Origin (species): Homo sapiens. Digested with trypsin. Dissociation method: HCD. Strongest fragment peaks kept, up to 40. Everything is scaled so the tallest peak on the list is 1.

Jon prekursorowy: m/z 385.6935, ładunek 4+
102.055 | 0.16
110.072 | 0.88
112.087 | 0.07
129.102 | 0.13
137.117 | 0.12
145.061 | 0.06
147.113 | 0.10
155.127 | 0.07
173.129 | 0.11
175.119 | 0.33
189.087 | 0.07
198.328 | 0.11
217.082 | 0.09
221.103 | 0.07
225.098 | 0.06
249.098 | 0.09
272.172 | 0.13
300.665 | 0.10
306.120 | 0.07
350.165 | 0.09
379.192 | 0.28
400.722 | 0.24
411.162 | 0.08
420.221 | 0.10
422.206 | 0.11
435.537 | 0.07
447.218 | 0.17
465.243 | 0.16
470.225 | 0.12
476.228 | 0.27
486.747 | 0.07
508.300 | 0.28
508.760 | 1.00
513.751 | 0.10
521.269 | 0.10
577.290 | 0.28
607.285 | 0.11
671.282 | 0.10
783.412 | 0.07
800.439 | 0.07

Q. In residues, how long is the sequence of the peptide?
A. It contains 14 residues.

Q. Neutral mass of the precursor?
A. In daltons, 1538.745, from (m/z − 1.00728) × 4.

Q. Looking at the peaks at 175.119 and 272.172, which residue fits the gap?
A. Difference 97.053, in line with proline (P) (residue mass 97.053).

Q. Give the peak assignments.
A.
* 175.119 = y1 +R
* 272.172 = y2 +P
* 800.439 = y7
* 400.722 = y7++
* 465.243 = y8++ +E
* 508.760 = y9++ +S
* 577.290 = y10++ +H
* 447.218 = y12+++ +GE
* 476.228 = y13+++ +S
* 508.300 = y4-NH3
* 783.412 = y7-NH3
* 173.129 = a2
* 145.061 = internal SG
* 189.087 = internal ST
* 217.082 = internal SE
* 225.098 = internal HS
* 411.162 = internal SGEH
* 102.055 = immonium E
* 110.072 = immonium H
* 112.087 = immonium R-NH3

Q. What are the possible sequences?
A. {"LSGEHSESSTPRPR": "confident"}

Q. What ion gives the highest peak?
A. m/z 508.760 corresponds to y9++, i.e. the last 9 residues (SESSTPRPR), charge 2+.